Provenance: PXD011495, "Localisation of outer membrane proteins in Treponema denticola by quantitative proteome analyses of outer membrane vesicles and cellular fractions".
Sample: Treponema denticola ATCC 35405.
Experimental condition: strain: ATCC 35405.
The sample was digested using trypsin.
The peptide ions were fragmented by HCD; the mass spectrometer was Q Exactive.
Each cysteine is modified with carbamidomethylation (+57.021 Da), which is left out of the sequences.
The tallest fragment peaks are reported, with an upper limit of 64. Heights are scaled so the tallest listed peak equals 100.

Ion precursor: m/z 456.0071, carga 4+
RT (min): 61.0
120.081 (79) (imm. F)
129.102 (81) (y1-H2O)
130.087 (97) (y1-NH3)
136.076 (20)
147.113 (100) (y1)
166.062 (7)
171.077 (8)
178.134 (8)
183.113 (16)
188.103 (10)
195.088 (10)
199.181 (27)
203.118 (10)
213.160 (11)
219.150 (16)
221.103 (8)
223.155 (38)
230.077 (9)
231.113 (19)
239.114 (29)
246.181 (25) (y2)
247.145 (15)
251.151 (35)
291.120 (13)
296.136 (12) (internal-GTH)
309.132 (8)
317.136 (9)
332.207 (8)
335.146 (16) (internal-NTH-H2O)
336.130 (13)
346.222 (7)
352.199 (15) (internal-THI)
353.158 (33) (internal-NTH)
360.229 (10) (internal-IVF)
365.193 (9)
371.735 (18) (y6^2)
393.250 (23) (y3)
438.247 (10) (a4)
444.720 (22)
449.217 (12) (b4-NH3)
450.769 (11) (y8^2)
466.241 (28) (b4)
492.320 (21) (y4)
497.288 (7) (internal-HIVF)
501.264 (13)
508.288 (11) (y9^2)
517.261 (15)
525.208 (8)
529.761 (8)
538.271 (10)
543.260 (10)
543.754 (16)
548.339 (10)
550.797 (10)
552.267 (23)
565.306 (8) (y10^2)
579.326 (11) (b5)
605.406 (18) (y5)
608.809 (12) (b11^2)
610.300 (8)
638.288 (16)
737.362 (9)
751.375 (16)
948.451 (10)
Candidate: INTHIINDGTHIVFVK
Match confidence: 99%
Precursor error: +2.6 ppm
Share of listed intensity explained: 54%
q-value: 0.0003